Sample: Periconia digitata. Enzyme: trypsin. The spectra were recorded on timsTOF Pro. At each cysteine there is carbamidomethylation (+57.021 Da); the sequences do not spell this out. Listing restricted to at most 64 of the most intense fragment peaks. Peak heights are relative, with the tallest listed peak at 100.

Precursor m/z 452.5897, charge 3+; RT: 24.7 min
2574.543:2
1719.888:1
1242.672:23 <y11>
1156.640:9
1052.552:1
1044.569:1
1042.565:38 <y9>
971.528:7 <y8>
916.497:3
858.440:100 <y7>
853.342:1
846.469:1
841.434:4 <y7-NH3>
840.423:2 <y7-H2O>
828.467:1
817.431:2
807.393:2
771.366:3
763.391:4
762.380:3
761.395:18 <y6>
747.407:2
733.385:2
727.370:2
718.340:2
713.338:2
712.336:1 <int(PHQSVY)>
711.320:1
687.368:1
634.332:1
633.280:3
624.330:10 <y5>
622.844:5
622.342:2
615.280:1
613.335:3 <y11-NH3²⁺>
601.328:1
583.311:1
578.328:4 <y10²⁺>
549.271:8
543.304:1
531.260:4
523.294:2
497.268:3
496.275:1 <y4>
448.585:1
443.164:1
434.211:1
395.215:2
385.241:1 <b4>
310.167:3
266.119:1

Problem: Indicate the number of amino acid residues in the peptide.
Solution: It contains 12 residues.

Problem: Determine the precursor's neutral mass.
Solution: From (m/z − 1.00728) × 3 we get 1354.747 Da.

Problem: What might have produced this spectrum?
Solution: LSLALPHQSVYK
Confidence: near certain, 99%

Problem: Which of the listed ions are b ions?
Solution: b4.